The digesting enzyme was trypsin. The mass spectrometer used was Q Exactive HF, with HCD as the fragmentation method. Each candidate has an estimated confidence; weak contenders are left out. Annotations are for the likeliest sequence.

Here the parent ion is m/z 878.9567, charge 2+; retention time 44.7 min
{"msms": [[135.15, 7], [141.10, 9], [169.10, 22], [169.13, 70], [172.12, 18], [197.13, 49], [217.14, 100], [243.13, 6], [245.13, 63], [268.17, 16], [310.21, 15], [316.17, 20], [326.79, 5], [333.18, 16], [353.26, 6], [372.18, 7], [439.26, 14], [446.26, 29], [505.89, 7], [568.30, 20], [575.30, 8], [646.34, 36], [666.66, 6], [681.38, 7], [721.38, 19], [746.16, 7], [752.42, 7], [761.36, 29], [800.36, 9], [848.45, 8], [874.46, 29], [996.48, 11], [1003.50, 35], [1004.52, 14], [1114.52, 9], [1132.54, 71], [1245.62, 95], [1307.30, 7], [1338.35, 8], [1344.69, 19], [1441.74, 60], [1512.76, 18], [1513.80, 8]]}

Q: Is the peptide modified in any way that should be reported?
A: The answer is no.

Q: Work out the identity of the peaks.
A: 333.18 (y3 +GEK) | 446.26 (y4 +L) | 575.30 (y5 +E) | 646.34 (y6 +A) | 761.36 (y7 +D) | 1003.50 (y9 +EI) | 1132.54 (y10 +E) | 1245.62 (y11 +L) | 1344.69 (y12 +V) | 1441.74 (y13 +P) | 721.38 (y13 2+) | 245.13 (b2 +MI) | 316.17 (b3 +A) | 1114.52 (y10-H2O) | 217.14 (a2) | 141.10 (int(AP-CO)) | 169.10 (int(AP)) | 169.13 (int(PV-CO)) | 197.13 (int(PV)) | 243.13 (int(LE)) | 268.17 (int(APV)) | 310.21 (int(PVL)) | 372.18 (int(LEE)) | 439.26 (int(PVLE)) | 568.30 (int(PVLEE)) | 681.38 (int(PVLEEI))

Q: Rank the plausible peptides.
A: MIAPVLEEIDAELGEK
Conf.: confident, 99%